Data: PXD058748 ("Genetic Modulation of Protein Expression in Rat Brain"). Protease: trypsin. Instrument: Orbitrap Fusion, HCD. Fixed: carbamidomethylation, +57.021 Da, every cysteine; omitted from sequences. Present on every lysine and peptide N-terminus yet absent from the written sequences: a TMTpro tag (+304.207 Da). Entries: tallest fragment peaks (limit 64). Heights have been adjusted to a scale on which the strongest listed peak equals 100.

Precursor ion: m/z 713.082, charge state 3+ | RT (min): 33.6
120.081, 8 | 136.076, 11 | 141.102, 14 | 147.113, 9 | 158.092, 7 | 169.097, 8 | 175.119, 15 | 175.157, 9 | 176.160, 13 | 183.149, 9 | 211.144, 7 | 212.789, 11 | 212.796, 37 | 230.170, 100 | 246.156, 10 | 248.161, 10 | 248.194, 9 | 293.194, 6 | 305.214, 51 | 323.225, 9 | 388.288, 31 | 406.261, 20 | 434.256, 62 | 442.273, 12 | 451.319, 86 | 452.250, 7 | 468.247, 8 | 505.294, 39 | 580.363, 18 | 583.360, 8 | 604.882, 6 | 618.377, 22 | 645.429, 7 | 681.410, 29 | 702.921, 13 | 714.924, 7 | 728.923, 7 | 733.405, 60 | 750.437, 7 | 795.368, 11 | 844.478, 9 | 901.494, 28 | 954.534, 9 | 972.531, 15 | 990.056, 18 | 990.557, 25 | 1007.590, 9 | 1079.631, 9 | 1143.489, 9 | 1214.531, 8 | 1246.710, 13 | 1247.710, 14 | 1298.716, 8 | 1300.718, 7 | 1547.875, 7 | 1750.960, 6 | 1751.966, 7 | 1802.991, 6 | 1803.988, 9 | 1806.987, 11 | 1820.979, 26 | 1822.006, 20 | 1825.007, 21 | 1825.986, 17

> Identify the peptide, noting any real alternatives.
EAIDKAGYTEK
Posterior probability: 99%

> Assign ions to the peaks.
* 136.08 = immonium Y
* 305.21 = tag ion
* 406.26 = a1+
* 434.26 = b1+
* 451.32 = y1+
* 505.29 = b2+
* 580.36 = y2+
* 583.36 = b5++
* 618.38 = b3+
* 681.41 = y3+
* 702.92 = y7++
* 728.92 = b8++
* 733.41 = b4+
* 844.48 = y4+
* 901.49 = y5+
* 972.53 = y6+